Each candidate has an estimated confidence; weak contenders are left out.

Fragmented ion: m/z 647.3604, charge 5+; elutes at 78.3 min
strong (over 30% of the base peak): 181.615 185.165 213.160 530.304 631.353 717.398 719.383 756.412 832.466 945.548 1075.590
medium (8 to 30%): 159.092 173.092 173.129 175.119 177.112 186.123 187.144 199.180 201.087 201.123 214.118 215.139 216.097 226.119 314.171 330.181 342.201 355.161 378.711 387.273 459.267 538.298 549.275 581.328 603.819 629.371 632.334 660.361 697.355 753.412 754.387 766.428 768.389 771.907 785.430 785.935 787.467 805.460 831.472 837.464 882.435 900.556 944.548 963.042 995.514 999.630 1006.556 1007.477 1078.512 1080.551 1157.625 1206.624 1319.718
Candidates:
- LVELTNTVNVPQEIIHLIGSGPAAHVAGVAGR: probable
Error: -2.2 ppm
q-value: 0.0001
Identified fragments: 175.119 y1+, 185.165 a2+, 213.160 b2+, 226.119 internal GPA, 342.201 b3+, 355.161 internal PQE, 459.267 y5+, 530.304 y6+, 581.328 internal PQEII, 603.819 y14++, 629.371 y7+, 660.361 y15++, 717.398 y22+++, 753.412 b7-H2O+, 754.387 b7-NH3+, 766.428 y8+, 785.430 y17++, 785.935 y17++ isotope, 837.464 y9+, 963.042 y20++, 1075.590 y22++, 1206.624 y14+, 1319.718 y15+

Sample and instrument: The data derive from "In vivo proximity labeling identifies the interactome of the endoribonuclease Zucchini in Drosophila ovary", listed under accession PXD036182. The sample material stems from Drosophila melanogaster. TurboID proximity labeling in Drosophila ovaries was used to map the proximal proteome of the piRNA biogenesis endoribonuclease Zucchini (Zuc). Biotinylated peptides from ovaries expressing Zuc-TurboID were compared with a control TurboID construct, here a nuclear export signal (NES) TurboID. Conditions of this sample: material: ovary; genotype: transgenic Zucchini-TurboID; treatment: bait: Zucchini-TurboID; extract: streptavidin-enriched biotinylated peptides. The proteins underwent trypsin digestion. Recorded with HCD fragmentation (instrument: Orbitrap Eclipse).